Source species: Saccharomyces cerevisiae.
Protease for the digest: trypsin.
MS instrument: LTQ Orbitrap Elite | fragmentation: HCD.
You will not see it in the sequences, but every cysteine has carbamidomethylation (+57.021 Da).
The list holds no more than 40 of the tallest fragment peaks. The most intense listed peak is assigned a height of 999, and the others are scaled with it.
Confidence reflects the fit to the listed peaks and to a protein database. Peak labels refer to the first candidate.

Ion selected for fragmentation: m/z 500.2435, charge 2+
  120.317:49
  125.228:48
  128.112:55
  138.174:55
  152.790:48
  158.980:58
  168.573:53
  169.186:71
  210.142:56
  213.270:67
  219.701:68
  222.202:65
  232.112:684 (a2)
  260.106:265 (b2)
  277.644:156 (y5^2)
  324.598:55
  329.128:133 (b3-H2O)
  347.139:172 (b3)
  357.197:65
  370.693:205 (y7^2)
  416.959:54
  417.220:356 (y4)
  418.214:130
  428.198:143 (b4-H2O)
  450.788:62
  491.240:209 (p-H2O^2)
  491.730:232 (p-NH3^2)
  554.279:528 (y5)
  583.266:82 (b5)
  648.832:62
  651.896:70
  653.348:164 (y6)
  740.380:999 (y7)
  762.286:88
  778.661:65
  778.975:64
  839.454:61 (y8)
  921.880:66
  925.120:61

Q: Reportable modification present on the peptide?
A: No reportable modification.

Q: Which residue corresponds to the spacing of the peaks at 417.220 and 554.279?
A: The residue matching the gap of 137.059 is histidine (H), residue mass 137.059.

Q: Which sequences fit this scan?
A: CVSVHGANR (prob. 99%)

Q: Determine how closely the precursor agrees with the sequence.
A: Error +0.8 ppm vs. calculated m/z 500.2431.

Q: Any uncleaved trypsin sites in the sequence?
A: It has none.